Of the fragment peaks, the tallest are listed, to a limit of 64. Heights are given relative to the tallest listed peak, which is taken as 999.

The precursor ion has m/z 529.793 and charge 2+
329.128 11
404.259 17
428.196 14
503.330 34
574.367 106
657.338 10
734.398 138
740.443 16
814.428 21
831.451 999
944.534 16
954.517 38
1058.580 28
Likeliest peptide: NIPC[Carbamidomethyl]AVTKR (prob. 99%)
Chemical formula: C44H79N15O13S
Monoisotopic mass: 1057.5702 Da
Intensity explained: 96%
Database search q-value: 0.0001
Order not shown by the fragments: T7-R9
Fragment assignments: y3+ at 404.259, y4+ at 503.330, y5+ at 574.367, y6+ at 734.398, y7+ at 831.451, y8+ at 944.534, y7-NH3+ at 814.428, precursor+ at 1058.580, int. PC[Carbamidomethyl]A at 329.128, int. PC[Carbamidomethyl]AV at 428.196, int. PC[Carbamidomethyl]AVTK at 657.338

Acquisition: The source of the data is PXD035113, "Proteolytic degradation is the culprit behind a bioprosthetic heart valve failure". The sample derives from Homo sapiens. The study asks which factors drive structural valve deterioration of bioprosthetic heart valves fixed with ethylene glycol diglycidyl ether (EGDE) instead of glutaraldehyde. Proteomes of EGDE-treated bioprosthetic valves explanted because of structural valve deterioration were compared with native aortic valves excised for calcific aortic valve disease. Digestion protease: trypsin. Note that the instrument was maXis.